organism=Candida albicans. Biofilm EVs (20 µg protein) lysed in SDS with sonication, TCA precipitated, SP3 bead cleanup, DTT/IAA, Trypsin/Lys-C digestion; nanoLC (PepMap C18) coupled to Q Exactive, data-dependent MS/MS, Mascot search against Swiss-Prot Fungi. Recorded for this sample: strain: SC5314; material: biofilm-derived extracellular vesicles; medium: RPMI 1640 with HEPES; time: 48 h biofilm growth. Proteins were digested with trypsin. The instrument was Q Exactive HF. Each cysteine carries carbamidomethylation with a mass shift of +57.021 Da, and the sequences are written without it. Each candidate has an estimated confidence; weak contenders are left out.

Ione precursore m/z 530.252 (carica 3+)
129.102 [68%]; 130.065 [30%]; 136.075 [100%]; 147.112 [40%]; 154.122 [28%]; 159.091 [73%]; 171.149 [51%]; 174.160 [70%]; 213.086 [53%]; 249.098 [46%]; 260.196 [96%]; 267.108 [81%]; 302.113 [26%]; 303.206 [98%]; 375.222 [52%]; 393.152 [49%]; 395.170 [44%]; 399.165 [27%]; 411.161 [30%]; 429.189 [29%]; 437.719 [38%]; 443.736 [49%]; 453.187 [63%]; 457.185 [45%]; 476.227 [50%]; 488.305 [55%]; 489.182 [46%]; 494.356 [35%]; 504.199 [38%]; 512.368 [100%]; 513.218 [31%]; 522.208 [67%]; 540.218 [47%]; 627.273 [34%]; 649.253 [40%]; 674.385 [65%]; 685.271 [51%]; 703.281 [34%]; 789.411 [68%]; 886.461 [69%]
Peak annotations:
| m/z | ion |
|---|---|
| 147.112 | y(1) +K |
| 260.196 | y(2) +L |
| 375.222 | y(3) +D |
| 488.305 | y(4) +I |
| 674.385 | y(5) +W |
| 789.411 | y(6) +D |
| 886.461 | y(7) +P |
| 443.736 | y(7)²⁺ |
| 267.108 | b(2) +EH |
| 453.187 | b(3) +W |
| 540.218 | b(4) +S |
| 703.281 | b(5) +Y |
| 129.102 | y(1)-H2O |
| 249.098 | b(2)-H2O |
| 522.208 | b(4)-H2O |
| 685.271 | b(5)-H2O |
| 213.086 | internal PD |
| 302.113 | internal DW |
| 399.165 | internal PDW |
| 627.273 | internal PDWID |
| 136.075 | immonium Y |
| 159.091 | immonium W |
Possible sequences:
  EHWSYPDWIDLK	almost certain
Mods: none; Elemental formula: C76H101N17O21; Calculated mass: 1587.7358 Da; Share of listed intensity explained: 60%; Protein's organism: Candida albicans; Order not fixed by the main ion series: E1-H2